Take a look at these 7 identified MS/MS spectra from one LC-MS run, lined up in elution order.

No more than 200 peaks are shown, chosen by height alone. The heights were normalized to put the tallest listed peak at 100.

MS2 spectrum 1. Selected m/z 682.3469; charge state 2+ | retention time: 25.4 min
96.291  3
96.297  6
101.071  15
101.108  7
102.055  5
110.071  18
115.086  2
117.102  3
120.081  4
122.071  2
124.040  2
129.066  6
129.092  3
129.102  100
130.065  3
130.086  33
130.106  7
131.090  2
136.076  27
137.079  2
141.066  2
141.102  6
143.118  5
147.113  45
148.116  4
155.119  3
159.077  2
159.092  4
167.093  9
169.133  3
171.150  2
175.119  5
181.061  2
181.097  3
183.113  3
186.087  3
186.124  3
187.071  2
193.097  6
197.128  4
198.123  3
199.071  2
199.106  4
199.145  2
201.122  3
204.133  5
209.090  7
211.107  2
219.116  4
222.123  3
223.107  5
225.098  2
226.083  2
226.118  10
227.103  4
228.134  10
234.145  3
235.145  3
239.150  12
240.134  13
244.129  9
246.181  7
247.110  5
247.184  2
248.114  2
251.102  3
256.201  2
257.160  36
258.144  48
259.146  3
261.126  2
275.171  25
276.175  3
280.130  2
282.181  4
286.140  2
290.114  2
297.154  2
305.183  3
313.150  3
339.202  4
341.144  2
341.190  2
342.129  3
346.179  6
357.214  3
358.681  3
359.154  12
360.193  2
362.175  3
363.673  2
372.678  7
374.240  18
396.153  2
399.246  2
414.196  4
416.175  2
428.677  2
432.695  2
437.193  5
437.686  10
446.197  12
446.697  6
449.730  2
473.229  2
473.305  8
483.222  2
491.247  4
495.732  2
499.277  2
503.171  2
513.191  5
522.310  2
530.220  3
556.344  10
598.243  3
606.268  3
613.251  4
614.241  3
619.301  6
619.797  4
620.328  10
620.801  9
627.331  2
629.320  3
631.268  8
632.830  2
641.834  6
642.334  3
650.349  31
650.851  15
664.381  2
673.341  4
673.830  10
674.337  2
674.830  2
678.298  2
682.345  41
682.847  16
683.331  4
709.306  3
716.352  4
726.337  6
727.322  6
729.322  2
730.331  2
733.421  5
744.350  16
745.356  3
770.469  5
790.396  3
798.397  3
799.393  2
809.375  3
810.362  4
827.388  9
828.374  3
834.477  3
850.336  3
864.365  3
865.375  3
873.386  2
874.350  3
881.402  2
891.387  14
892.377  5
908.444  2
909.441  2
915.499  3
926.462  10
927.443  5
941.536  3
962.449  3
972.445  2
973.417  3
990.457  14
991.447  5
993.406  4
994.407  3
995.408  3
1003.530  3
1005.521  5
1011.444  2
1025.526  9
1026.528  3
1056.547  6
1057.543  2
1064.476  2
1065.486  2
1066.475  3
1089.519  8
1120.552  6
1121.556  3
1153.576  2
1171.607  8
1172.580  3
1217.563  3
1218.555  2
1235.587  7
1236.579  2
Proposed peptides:
- KDDGNTIM(ox)VVQK (0.99)
Protein match: Outer membrane lipoprotein SlyB (slyB, P0A906) | Taxon: Escherichia coli
Peak annotations:
mz,ion
147.113,y1
275.171,y2
374.240,y3
473.305,y4
733.421,y6
834.477,y7
1005.521,y9
1120.552,y10
1235.587,y11
244.129,b2
359.154,b3
416.175,b4
530.220,b5
631.268,b6
744.350,b7
372.678,b7²⁺
891.387,b8
446.197,b8²⁺
990.457,b9
495.732,b9²⁺
1089.519,b10
1217.563,b11
129.102,y1-H2O
130.086,y1-NH3
257.160,y2-H2O
258.144,y2-NH3
357.214,y3-NH3
556.344,y5-CH4SO
770.469,y7-CH4SO
941.536,y9-CH4SO
226.118,b2-H2O
227.103,b2-NH3
341.144,b3-H2O
342.129,b3-NH3
513.191,b5-NH3
613.251,b6-H2O
614.241,b6-NH3
726.337,b7-H2O
727.322,b7-NH3
363.673,b7-H2O²⁺
827.388,b8-CH4SO
873.386,b8-H2O
874.350,b8-NH3
437.193,b8-H2O²⁺
437.686,b8-NH3²⁺
972.445,b9-H2O
973.417,b9-NH3
1025.526,b10-CH4SO
1153.576,b11-CH4SO
101.108,a1
716.352,a7
650.349,precursor-CH4SO²⁺
673.341,precursor-H2O²⁺
673.830,precursor-NH3²⁺
682.345,precursor²⁺
171.150,internal VV-CO
199.145,internal VV
219.116,internal M(ox)V-CO
228.134,internal VQ
247.110,internal M(ox)V
261.126,internal IM(ox)
346.179,internal M(ox)VV
360.193,internal IM(ox)V
362.175,internal TIM(ox)
101.071,imm. Q
130.106,y1-H2O 13C
131.090,y1-NH3 13C
148.116,y1 13C
259.146,y2-NH3 13C
276.175,y2 13C
446.697,b8²⁺ 13C
650.851,precursor-CH4SO²⁺ 13C
674.337,precursor-NH3²⁺ 13C
682.847,precursor²⁺ 13C
745.356,b7 13C
1026.528,b10-CH4SO 13C
1121.556,y10 13C

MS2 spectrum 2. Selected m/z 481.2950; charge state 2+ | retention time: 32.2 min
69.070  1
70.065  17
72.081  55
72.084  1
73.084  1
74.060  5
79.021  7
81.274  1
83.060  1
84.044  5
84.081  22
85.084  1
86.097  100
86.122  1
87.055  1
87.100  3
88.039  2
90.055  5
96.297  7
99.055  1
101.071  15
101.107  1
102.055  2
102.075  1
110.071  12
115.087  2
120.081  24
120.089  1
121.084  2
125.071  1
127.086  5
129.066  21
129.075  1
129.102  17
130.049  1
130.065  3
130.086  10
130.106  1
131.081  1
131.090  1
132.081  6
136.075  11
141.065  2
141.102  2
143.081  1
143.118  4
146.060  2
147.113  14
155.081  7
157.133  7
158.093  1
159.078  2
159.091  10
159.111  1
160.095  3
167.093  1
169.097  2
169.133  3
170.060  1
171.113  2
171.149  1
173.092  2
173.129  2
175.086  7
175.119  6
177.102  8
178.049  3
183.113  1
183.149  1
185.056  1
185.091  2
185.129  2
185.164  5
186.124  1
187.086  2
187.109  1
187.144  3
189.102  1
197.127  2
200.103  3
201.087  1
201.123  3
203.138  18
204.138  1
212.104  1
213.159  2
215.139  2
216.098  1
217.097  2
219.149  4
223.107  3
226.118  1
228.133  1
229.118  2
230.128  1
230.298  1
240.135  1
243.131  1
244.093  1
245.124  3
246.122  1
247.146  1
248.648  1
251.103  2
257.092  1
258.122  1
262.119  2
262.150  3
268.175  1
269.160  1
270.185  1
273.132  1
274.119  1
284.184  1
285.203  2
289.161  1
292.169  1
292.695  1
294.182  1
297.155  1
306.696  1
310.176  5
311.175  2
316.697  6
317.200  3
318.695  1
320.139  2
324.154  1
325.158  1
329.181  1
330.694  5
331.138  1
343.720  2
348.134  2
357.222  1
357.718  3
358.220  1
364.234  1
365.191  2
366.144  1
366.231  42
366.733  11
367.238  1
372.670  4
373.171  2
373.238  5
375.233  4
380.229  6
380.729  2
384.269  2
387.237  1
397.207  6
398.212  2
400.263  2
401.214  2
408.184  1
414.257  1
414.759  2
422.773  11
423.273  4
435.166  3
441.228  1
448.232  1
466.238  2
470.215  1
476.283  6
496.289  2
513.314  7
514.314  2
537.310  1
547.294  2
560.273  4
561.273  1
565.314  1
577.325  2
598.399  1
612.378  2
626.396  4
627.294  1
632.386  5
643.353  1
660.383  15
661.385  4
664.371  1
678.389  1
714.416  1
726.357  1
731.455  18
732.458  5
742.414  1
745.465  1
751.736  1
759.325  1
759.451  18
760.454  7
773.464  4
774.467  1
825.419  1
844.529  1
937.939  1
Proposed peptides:
- KRVEFVLA (0.99)
Protein match: Uncharacterized protein YfgJ (yfgJ, P76575) | Taxon: Escherichia coli
Peak annotations:
mz,ion
90.055,y1
203.138,y2
285.203,b2
384.269,b3
513.314,b4
660.383,b5
330.694,b5²⁺
759.451,b6
380.229,b6²⁺
185.129,y2-H2O
268.175,b2-NH3
496.289,b4-NH3
248.648,b4-NH3²⁺
643.353,b5-NH3
101.107,a1
632.386,a5
731.455,a6
72.081,imm. V
84.044,imm. E-H2O
84.081,imm. K-NH3
86.097,imm. L/I
102.055,imm. E
120.081,imm. F
73.084,imm. V 13C
85.084,imm. K-NH3 13C
87.100,imm. L/I 13C
121.084,imm. F 13C
380.729,b6²⁺ 13C
514.314,b4 13C
661.385,b5 13C
732.458,a6 13C
760.454,b6 13C

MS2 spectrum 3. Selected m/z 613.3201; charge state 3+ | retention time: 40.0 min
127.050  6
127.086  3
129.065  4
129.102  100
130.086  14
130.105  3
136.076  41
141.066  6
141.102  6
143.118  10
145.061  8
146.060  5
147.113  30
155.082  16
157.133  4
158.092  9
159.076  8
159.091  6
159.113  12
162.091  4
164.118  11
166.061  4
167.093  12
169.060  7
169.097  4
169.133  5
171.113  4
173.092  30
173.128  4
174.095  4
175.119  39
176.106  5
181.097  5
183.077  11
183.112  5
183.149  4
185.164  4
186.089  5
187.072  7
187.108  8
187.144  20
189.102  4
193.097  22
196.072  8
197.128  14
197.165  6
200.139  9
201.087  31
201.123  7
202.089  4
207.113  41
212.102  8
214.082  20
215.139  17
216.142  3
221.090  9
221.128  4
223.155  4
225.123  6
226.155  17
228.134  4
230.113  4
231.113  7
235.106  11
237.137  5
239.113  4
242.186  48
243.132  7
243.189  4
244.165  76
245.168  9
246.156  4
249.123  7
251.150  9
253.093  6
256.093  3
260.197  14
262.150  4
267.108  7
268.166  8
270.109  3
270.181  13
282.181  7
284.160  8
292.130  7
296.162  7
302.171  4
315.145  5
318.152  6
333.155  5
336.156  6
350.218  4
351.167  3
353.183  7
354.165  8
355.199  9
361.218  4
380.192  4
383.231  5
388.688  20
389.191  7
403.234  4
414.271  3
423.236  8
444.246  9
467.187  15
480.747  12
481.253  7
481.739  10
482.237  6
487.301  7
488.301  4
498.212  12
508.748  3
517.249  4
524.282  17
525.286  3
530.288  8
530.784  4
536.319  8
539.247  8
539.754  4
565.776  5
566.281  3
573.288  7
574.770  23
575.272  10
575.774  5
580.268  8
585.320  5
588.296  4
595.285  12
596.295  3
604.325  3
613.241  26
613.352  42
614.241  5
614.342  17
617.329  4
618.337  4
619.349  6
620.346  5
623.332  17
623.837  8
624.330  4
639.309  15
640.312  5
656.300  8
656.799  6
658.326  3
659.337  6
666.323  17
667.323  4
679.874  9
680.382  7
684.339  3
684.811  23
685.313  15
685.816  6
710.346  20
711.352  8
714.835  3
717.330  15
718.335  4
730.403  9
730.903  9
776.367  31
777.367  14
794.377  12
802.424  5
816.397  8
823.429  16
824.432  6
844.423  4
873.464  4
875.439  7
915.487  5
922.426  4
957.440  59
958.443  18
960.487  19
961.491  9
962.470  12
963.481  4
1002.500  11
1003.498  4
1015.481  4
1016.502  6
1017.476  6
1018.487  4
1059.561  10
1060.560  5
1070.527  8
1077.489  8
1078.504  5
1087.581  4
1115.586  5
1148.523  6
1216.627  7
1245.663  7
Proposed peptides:
- GSSFTLSVVHLHEAEPK (0.99)
Protein match: Septum site-determining protein MinC (minC, Q8XDN0) | Taxon: Escherichia coli
Peak annotations:
mz,ion
147.113,y1
244.165,y2
187.108,y3²⁺
444.246,y4
573.288,y5
710.346,y6
823.429,y7
960.487,y8
480.747,y8²⁺
1059.561,y9
530.288,y9²⁺
1245.663,y11
623.332,y11²⁺
679.874,y12²⁺
730.403,y13²⁺
145.061,b2
129.102,y1-H2O
130.086,y1-NH3
226.155,y2-H2O
355.199,y3-H2O
127.050,b2-H2O
214.082,b3-H2O
284.160,internal TLS-H2O
302.171,internal TLS
336.156,internal SFT
350.218,internal VHL
380.192,internal LHE
423.236,internal SVVH
467.187,internal HEAE
517.249,internal HLHE
130.105,y1-H2O 13C
245.168,y2 13C
481.253,y8²⁺ 13C
623.837,y11²⁺ 13C
680.382,y12²⁺ 13C
711.352,y6 13C
730.903,y13²⁺ 13C
824.432,y7 13C
961.491,y8 13C
1060.560,y9 13C

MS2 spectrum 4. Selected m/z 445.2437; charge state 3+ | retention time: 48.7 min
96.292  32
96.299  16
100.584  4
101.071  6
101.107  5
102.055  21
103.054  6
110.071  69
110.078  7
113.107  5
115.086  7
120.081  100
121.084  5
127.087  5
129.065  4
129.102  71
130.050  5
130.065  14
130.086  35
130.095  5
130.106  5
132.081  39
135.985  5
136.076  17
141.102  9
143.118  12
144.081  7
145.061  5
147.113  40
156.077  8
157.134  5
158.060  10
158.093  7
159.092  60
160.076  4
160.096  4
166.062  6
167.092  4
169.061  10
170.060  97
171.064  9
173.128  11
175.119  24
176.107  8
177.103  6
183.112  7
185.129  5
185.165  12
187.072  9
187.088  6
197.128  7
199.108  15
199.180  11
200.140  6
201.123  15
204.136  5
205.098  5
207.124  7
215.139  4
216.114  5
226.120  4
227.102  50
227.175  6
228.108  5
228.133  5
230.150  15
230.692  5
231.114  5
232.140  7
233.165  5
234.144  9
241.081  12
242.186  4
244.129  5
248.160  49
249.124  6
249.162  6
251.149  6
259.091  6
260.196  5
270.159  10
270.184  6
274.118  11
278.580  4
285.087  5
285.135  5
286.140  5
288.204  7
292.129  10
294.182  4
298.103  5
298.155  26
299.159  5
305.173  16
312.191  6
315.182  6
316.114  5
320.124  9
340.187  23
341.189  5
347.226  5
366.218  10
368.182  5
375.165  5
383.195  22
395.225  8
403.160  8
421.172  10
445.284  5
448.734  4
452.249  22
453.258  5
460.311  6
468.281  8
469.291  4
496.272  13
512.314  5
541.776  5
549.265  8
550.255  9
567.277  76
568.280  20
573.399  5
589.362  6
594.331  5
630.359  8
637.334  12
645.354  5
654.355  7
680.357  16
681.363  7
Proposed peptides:
- WKPEILDGFTK (0.99)
Protein match: Oligoribonuclease (orn, Q8XDP0) | Taxon: Escherichia coli
Peak annotations:
mz,ion
147.113,y1
248.160,y2
395.225,y3
452.249,y4
567.277,y5
680.357,y6
315.182,b2
158.093,b2²⁺
654.355,b5
129.102,y1-H2O
130.086,y1-NH3
230.150,y2-H2O
549.265,y5-H2O
550.255,y5-NH3
298.155,b2-NH3
637.334,b5-NH3
286.140,internal LDG
320.124,internal DGF
340.187,internal PEI
421.172,internal DGFT
468.281,internal KPEI
101.107,imm. K
102.055,imm. E
120.081,imm. F
159.092,imm. W
121.084,imm. F 13C
160.096,imm. W 13C
249.162,y2 13C
299.159,b2-NH3 13C
341.189,internal PEI 13C
568.280,y5 13C
681.363,y6 13C

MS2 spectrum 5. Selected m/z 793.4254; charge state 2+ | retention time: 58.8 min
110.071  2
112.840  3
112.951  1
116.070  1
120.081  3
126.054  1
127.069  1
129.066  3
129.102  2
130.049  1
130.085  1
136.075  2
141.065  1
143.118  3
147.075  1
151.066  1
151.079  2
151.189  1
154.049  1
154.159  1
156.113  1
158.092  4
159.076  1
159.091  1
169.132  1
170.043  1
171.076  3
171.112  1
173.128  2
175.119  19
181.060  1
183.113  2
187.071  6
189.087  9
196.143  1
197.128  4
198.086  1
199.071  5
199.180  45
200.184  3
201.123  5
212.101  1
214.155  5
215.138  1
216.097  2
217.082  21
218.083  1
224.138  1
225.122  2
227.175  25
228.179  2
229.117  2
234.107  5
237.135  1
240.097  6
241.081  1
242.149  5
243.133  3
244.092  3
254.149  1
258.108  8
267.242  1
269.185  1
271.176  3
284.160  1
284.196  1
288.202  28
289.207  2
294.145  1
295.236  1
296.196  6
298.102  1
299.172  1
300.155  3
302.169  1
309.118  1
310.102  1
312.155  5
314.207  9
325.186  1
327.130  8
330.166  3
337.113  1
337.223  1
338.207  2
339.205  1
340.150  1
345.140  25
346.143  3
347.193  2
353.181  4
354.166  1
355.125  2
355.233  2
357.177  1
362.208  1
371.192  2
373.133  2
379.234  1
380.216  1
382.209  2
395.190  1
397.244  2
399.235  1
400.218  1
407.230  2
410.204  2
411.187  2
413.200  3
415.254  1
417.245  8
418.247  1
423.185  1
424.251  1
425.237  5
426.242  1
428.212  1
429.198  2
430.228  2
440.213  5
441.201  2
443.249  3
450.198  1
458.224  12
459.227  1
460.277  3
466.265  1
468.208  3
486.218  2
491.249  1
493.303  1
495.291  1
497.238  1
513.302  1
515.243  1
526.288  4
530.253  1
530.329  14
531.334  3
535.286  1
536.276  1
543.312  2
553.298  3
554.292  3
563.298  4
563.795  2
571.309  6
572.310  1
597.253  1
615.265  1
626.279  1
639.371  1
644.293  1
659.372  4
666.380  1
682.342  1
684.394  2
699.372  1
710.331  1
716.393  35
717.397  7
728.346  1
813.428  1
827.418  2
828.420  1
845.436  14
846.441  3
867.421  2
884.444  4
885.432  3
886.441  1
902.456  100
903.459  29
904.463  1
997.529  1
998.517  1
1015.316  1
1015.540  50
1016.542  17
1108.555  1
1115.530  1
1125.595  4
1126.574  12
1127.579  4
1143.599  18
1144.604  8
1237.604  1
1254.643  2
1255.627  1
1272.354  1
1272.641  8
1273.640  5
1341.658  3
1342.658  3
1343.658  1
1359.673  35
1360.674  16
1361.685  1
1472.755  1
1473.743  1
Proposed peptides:
- LLSEQLGEGEIELR (0.99)
Protein match: Probable ketoamine kinase YniA (yniA, P58065) | Taxon: Escherichia coli
Peak annotations:
mz,ion
175.119,y1
288.202,y2
417.245,y3
530.329,y4
659.372,y5
716.393,y6
845.436,y7
902.456,y8
1015.540,y9
1143.599,y10
1272.641,y11
1359.673,y12
1472.755,y13
227.175,b2
314.207,b3
443.249,b4
571.309,b5
684.394,b6
158.092,y1-NH3
271.176,y2-NH3
399.235,y3-H2O
400.218,y3-NH3
513.302,y4-NH3
699.372,y6-NH3
827.418,y7-H2O
884.444,y8-H2O
885.432,y8-NH3
997.529,y9-H2O
998.517,y9-NH3
1125.595,y10-H2O
1126.574,y10-NH3
563.298,y10-H2O²⁺
1341.658,y12-H2O
1342.658,y12-NH3
296.196,b3-H2O
425.237,b4-H2O
553.298,b5-H2O
666.380,b6-H2O
199.180,a2
415.254,a4
543.312,a5
143.118,internal LG-CO
159.076,internal GE-CO
171.112,internal LG
173.128,internal LS-CO
183.113,internal LS-H2O
187.071,internal GE
189.087,internal SE-CO
199.071,internal SE-H2O
201.123,internal LS
214.155,internal QL-CO
215.138,internal EI-CO
217.082,internal SE
225.122,internal EI-H2O
240.097,internal EQ-H2O
242.149,internal QL
243.133,internal EI
244.092,internal GEG
258.108,internal EQ
299.172,internal QLG
300.155,internal LGE
312.155,internal LSE-H2O
327.130,internal SEQ-H2O
330.166,internal LSE
345.140,internal SEQ
353.181,internal EQL-H2O
357.177,internal LGEG
371.192,internal EQL
373.133,internal GEGE
428.212,internal EQLG
429.198,internal EGEI
458.224,internal LSEQ
200.184,a2 13C
218.083,internal SE 13C
228.179,b2 13C
289.207,y2 13C
346.143,internal SEQ 13C
418.247,y3 13C
426.242,b4-H2O 13C
459.227,internal LSEQ 13C
531.334,y4 13C
563.795,y10-H2O²⁺ 13C
572.310,b5 13C
717.397,y6 13C
828.420,y7-H2O 13C
846.441,y7 13C
886.441,y8-NH3 13C
903.459,y8 13C
904.463,y8 13C2
1016.542,y9 13C
1127.579,y10-NH3 13C
1144.604,y10 13C
1273.640,y11 13C
1343.658,y12-NH3 13C
1360.674,y12 13C
1361.685,y12 13C2

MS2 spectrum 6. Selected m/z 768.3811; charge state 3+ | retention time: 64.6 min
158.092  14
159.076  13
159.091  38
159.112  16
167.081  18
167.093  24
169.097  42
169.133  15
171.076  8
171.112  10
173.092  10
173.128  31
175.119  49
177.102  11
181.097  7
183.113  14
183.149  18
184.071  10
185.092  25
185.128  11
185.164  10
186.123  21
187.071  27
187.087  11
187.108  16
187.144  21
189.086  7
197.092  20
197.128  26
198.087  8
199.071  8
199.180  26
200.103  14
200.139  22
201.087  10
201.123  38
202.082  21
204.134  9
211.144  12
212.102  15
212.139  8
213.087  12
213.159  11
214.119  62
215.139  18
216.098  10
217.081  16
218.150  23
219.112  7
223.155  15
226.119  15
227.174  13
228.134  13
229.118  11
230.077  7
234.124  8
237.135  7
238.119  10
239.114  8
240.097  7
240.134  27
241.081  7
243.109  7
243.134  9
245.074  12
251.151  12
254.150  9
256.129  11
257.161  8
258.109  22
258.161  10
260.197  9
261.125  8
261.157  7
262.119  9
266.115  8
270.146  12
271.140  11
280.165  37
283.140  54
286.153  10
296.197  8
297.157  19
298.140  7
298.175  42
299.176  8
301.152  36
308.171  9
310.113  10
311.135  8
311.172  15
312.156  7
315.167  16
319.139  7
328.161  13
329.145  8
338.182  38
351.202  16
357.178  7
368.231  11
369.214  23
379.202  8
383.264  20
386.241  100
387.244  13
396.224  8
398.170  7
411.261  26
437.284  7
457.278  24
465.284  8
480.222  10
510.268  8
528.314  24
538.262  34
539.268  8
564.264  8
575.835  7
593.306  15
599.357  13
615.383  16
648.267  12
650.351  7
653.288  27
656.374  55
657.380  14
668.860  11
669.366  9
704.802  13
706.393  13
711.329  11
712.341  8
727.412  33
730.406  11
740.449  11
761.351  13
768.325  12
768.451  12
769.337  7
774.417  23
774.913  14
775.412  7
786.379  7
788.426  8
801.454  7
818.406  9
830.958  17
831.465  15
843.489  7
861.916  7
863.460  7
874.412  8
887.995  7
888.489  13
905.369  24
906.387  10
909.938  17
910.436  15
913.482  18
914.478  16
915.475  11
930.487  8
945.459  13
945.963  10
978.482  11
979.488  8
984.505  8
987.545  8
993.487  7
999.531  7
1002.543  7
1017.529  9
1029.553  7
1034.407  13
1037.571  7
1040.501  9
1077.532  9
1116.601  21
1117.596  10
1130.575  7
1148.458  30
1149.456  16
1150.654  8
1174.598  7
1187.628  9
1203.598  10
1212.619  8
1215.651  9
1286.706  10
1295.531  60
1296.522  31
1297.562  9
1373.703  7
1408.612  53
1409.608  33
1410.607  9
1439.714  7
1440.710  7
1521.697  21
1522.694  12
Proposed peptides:
- VNSIAPSLILFNEHDDAEYR (0.99)
Protein match: Dihydromonapterin reductase (folM, P0AFS4) | Taxon: Escherichia coli
Peak annotations:
mz,ion
175.119,y1
338.182,y2
538.262,y4
653.288,y5
905.369,y7
1148.458,y9
1295.531,y10
648.267,y10²⁺
1408.612,y11
1521.697,y12
761.351,y12²⁺
909.938,y15²⁺
945.459,y16²⁺
214.119,b2
301.152,b3
158.092,y1-NH3
261.125,y4-NH3²⁺
993.487,y17-NH3²⁺
197.092,b2-NH3
283.140,b3-H2O
396.224,b4-H2O
186.123,a2
238.119,internal APS-H2O
256.129,internal APS
280.165,internal PSL-H2O
297.157,internal NSI-H2O
298.175,internal PSL
315.167,internal NSI
369.214,internal SIAP
411.261,internal PSLI
299.176,internal PSL 13C
539.268,y4 13C
910.436,y15²⁺ 13C
945.963,y16²⁺ 13C
1149.456,y9 13C
1409.608,y11 13C
1410.607,y11 13C2
1522.694,y12 13C

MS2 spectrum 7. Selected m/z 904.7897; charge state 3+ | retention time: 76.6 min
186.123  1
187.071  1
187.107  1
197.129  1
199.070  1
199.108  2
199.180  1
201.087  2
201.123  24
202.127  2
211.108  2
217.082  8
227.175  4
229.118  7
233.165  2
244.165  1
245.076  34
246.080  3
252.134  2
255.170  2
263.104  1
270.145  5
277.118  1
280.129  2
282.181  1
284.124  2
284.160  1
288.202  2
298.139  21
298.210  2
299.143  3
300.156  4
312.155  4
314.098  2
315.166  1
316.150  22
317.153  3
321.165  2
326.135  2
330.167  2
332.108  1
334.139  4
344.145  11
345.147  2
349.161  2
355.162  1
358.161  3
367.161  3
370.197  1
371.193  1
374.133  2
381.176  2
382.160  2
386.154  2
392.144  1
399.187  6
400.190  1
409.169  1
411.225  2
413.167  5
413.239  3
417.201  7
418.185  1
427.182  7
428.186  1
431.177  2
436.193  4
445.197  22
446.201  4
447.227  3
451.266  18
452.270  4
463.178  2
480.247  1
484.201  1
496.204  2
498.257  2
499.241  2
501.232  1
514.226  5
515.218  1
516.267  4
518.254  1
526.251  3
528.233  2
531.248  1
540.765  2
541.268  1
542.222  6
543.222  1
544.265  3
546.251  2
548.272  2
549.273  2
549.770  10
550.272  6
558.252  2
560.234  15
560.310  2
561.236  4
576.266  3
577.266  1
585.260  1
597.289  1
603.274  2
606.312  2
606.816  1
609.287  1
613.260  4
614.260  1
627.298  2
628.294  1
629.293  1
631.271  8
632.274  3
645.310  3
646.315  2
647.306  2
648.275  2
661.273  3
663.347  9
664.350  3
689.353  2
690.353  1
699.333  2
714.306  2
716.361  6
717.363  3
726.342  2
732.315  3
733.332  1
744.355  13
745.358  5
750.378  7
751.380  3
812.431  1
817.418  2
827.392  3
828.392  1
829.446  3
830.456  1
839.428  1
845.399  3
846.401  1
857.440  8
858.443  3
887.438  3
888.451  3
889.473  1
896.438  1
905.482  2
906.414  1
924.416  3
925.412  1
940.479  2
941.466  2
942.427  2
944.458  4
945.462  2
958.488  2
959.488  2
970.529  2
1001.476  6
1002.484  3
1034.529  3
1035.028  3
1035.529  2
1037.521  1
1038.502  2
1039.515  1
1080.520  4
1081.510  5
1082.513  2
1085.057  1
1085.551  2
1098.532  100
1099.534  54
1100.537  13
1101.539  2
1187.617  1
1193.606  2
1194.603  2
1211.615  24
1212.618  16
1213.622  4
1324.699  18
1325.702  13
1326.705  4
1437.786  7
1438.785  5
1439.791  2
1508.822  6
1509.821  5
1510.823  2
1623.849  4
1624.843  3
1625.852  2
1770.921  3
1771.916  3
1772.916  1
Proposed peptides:
- SIDEVTPAEFDALLLPGGHSPDYLR (0.99)
Protein match: Protein/nucleic acid deglycase 2 (yhbO, P45470) | Taxon: Escherichia coli
Peak annotations:
mz,ion
288.202,y2
451.266,y3
663.347,y5
750.378,y6
887.438,y7
944.458,y8
1001.476,y9
1098.532,y10
549.770,y10²⁺
1211.615,y11
606.312,y11²⁺
1324.699,y12
1437.786,y13
1508.822,y14
1623.849,y15
812.431,y15²⁺
1770.921,y16
1034.529,y19²⁺
1085.057,y20²⁺
201.123,b2
316.150,b3
445.197,b4
544.265,b5
645.310,b6
1080.520,y10-H2O
1081.510,y10-NH3
540.765,y10-H2O²⁺
1193.606,y11-H2O
298.139,b3-H2O
427.182,b4-H2O
526.251,b5-H2O
627.298,b6-H2O
417.201,a4
516.267,a5
187.071,internal DA
199.108,internal TP
199.180,internal LL-CO
201.087,internal AE
217.082,internal DE-CO
227.175,internal LL
229.118,internal ID
245.076,internal DE
252.134,internal TPA-H2O
263.104,internal FD
270.145,internal TPA
277.118,internal EF
298.210,internal ALL
300.156,internal DAL
312.155,internal EVT-H2O
326.135,internal DEV-H2O
330.167,internal EVT
334.139,internal FDA
344.145,internal DEV
349.161,internal PGGH
358.161,internal IDE
374.133,internal EFD-H2O
392.144,internal EFD
399.187,internal TPAE
413.239,internal DALL
436.193,internal PGGHS
447.227,internal FDAL
560.234,internal PAEFD
631.271,internal PAEFDA
202.127,b2 13C
246.080,internal DE 13C
299.143,b3-H2O 13C
317.153,b3 13C
345.147,internal DEV 13C
400.190,internal TPAE 13C
428.186,b4-H2O 13C
446.201,b4 13C
452.270,y3 13C
541.268,y10-H2O²⁺ 13C
550.272,y10²⁺ 13C
561.236,internal PAEFD 13C
606.816,y11²⁺ 13C
632.274,internal PAEFDA 13C
646.315,b6 13C
664.350,y5 13C
751.380,y6 13C
945.462,y8 13C
1002.484,y9 13C
1035.028,y19²⁺ 13C
1035.529,y19²⁺ 13C2
1082.513,y10-NH3 13C
1085.551,y20²⁺ 13C
1099.534,y10 13C
1100.537,y10 13C2
1101.539,y10 13C3
1194.603,y11-H2O 13C
1212.618,y11 13C
1213.622,y11 13C2
1325.702,y12 13C
1326.705,y12 13C2
1438.785,y13 13C
1439.791,y13 13C2
1509.821,y14 13C
1510.823,y14 13C2
1624.843,y15 13C
1625.852,y15 13C2
1771.916,y16 13C
1772.916,y16 13C2

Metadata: The sample was prepared from Escherichia coli. Enzyme used for proteolysis: trypsin. Instrument: Q Exactive, HCD.